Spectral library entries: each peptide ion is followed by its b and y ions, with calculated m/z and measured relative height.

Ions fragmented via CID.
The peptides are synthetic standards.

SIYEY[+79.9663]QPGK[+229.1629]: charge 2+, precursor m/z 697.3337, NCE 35
364.187[3.0] (b3),
376.276[8.0] (y1),
433.297[4.0] (y2),
493.229[4.0] (b4),
515.744[4.0] (y6++),
530.350[100.0] (y3),
597.276[63.0] (y7++),
653.818[3.0] (y8++),
658.409[19.0] (y4),
736.259[12.0] (b5),
864.318[45.0] (b6),
901.438[17.0] (y5),
961.370[2.0] (b7),
1018.392[4.0] (b8),
1030.481[5.0] (y6),
1193.544[2.0] (y7)

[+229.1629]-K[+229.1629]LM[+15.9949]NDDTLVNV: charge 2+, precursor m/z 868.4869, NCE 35
331.198[1.0] (y3),
538.812[13.0] (b5++),
587.428[5.0] (b1),
596.326[30.0] (b6++),
646.850[16.0] (b7++),
660.356[1.0] (y6),
700.512[2.0] (b2),
703.392[62.0] (b8++),
752.926[100.0] (b9++),
809.947[77.0] (b10++),
847.548[3.0] (b3),
1076.617[4.0] (b5),
1191.644[3.0] (b6),
1405.776[3.0] (b8),
1504.844[2.0] (b9)

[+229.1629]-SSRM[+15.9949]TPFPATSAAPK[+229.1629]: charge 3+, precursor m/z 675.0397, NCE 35
237.168[2.0] (y2++),
272.686[2.0] (y3++),
317.202[2.0] (b1),
354.189[1.0] (b4++),
376.276[15.0] (y1),
402.245[8.0] (y6++),
404.234[3.0] (b2),
473.328[100.0] (y2),
486.290[5.0] (y8++),
526.773[12.0] (b7++),
544.366[27.0] (y3),
575.300[5.0] (b8++),
608.350[2.0] (y10++),
610.818[13.0] (b9++),
615.403[22.0] (y4),
658.874[6.0] (y11++),
661.342[20.0] (b10++),
702.435[17.0] (y5),
704.858[25.0] (b11++),
732.392[6.0] (y12++),
740.377[22.0] (b12++),
775.895[78.0] (b13++),
803.482[14.0] (y6),
853.958[1.0] (y14++),
874.520[5.0] (y7),
971.572[14.0] (y8),
1052.540[7.0] (b7),
1215.693[2.0] (y10),
1550.783[2.0] (b13)